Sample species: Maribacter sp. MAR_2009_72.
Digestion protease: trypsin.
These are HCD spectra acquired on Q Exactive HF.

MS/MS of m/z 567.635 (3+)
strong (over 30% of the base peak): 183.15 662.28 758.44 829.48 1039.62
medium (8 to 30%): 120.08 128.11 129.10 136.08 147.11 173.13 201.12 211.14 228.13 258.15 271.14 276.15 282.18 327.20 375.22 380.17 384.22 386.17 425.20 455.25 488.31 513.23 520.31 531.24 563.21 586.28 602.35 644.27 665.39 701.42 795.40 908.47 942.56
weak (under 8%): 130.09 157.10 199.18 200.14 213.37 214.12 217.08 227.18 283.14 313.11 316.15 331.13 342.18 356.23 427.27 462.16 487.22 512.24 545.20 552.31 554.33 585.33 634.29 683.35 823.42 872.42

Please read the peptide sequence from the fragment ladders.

At charge 3+, a precursor m/z of 567.635 gives a neutral mass of 1699.883 Da.

Starting from water plus a proton (19.018), the y series reads from the C-terminus:
y1 147.11: +128.09 = K
y2 276.15: +129.04 = E
y3 375.22: +99.07 = V
y4 488.31: +113.09 = L/I
y5 602.35: +114.04 = N
y6 701.42: +99.07 = V
y7 758.44: +57.02 = G
y8 829.48: +71.04 = A
y9 942.56: +113.08 = L/I
y10 1039.62: +97.06 = P
Gap between the last y ion and the whole peptide (MH+): 661.27 = an unresolved gap

b series, N-terminal residue first, counted from a proton (1.007):
b2 201.12: +200.11 = a mass that would fit L/I + S, or T + V
b3 316.15: +115.03 = D
b 531.24: +215.09 = a mass that would fit N + T, or Q + S
b 662.28: +131.04 = M
b 872.42: +210.14 = a mass that would fit L/I + P

The steps fix [200.11 Da]D[215.09 Da]MPLAGVNLVEK, where a mass stands for residues that they leave open. L is written for L/I.

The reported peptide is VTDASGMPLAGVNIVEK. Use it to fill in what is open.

VT accounts for the 200.11 gap (calc. 200.116).
ASG accounts for the 215.09 gap (calc. 215.091).
Whole peptide: calculated 1699.881 Da, measured 1699.883.

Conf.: 99%
Labelled peaks:
y8	829.48
y7	758.44
b7	662.28
int. PL-CO	183.15
y10	1039.62
int. PL	211.14
y5	602.35
b7-H2O	644.27
y3	375.22
a2	173.13
y10(2+)	520.31
y9	942.56
b2	201.12
b6	531.24
y1-H2O	129.10
int. GVNI	384.22
int. GVN	271.14
int. NI	228.13
y6	701.42
y1	147.11
y2-H2O	258.15
y2	276.15
int. PLA	282.18
y4	488.31
b6-H2O	513.23
int. VNI	327.20
int. AGVN	342.18
int. NI-CO	200.14
int. GV	157.10
int. PLAGVN	552.31
int. VN	214.12
b9	872.42
int. TD	217.08
int. DASG	331.13
a7	634.29
y5-NH3	585.33
y1-NH3	130.09
b3	316.15